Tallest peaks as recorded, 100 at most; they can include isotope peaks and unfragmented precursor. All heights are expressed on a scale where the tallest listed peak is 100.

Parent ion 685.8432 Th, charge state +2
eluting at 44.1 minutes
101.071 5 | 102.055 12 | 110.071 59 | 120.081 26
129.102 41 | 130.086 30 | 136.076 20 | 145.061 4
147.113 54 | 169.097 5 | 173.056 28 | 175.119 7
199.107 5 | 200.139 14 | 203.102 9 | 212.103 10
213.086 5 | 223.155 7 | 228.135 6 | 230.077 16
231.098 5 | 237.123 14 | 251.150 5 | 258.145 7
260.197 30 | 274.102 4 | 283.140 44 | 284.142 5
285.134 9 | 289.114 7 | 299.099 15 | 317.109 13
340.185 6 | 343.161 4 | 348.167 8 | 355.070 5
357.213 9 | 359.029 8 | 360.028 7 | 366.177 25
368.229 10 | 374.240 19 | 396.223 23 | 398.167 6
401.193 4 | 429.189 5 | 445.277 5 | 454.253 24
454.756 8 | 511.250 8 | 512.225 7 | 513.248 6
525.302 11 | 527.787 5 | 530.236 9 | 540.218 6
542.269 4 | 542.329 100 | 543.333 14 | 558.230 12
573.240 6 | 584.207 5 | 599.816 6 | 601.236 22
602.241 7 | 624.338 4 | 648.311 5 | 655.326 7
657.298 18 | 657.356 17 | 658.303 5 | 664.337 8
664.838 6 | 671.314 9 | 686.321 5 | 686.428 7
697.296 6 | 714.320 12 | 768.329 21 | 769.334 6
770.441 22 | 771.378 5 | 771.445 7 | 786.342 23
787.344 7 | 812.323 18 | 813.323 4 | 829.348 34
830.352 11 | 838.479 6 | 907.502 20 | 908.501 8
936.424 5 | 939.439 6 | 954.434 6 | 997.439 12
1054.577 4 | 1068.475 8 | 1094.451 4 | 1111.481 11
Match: (carb)-EGSFHLDPANLK, 0.99
PTMs: carbamylation on the N-terminus
Chemical formula: C60H91N17O20
Monoisotopic mass: 1369.6626 Da
Precursor error: +6.7 ppm
Bond coverage: 11 of 11
Taxon: Homo sapiens
Order not fixed by the main ion series: none
Labelled peaks: 542.329 y5, 110.071 Imm-H, 147.113 y1, 283.140 internal-PAN, 129.102 y1-18, 829.348 b7, 130.086 y1-17, 260.197 y2, 173.056 b1, 120.081 Imm-F, 366.177 internal-HLD, 454.253 y8^2, 396.223 internal-PANL, 601.236 b5, 770.441 y7, 907.502 y8, 374.240 y3, 657.356 y6, 230.077 b2, 299.099 b3-18, 543.333 y5 M+1, 200.139 internal-NL-28, 317.109 b3, 997.439 b9, 102.055 Imm-E, 714.320 b6, 1111.481 b10, 830.352 b7 M+1, 525.302 y5-17, 285.134 internal-FH, 357.213 y3-17, 454.756 y8^2 M+1, 908.501 y8 M+1, 771.445 y7 M+1, 289.114 a3, 223.155 internal-HL-28, 602.241 b5 M+1, 573.240 a5, 398.167 internal-DPAN, 599.816 y11^2, 228.135 internal-NL, 513.248 internal-FHLD, 445.277 y4, 686.321 a6, 169.097 internal-PA, 527.787 y9^2, 251.150 internal-HL, 429.189 internal-GSFH, 284.142 internal-PAN M+1, 213.086 internal-DP, 1054.577 y9, 1094.451 b10-17, 145.061 a1

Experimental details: The sample material stems from Homo sapiens. The sample: clinical group: histologically normal; time: adult; material: lung; extract: basic reversed-phase peptide fractionation; method: basic reversed-phase fractionation, LTQ Orbitrap Velos; fraction: 05. Protease: trypsin. The experiment used HCD for fragmentation.